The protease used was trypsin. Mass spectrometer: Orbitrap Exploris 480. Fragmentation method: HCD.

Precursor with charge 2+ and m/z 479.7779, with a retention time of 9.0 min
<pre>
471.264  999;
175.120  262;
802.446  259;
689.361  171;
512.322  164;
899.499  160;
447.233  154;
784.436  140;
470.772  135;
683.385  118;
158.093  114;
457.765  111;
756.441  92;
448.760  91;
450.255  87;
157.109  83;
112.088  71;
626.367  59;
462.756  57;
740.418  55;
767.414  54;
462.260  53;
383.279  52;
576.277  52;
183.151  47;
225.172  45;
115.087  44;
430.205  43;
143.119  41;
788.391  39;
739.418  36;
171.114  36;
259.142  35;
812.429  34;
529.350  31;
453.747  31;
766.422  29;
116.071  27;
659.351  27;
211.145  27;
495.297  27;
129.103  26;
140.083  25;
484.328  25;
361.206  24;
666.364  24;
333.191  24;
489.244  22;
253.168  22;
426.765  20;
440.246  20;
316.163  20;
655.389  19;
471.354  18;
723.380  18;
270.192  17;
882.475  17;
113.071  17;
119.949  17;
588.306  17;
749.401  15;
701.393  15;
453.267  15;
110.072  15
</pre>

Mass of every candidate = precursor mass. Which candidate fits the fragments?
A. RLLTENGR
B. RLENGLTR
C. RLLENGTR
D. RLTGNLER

RLLENGTR (C). Totals of matched b and y ions: 8 for A, 6 for B, 12 for C and 7 for D.

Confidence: firm, 99%
Fragment annotation: 175.120 [y1]; 333.191 [y3]; 447.233 [y4]; 576.277 [y5]; 689.361 [y6]; 802.446 [y7]; 270.192 [b2]; 383.279 [b3]; 512.322 [b4]; 626.367 [b5]; 683.385 [b6]; 784.436 [b7]; 157.109 [y1-H2O]; 158.093 [y1-NH3]; 259.142 [y2-NH3]; 316.163 [y3-NH3]; 430.205 [y4-NH3]; 253.168 [b2-NH3]; 495.297 [b4-NH3]; 666.364 [b6-NH3]; 766.422 [b7-H2O]; 767.414 [b7-NH3]; 484.328 [a4]; 655.389 [a6]; 756.441 [a7]; 470.772 [parent-H2O^2+]; 471.264 [parent-NH3^2+]; 112.088 [imm R-NH3]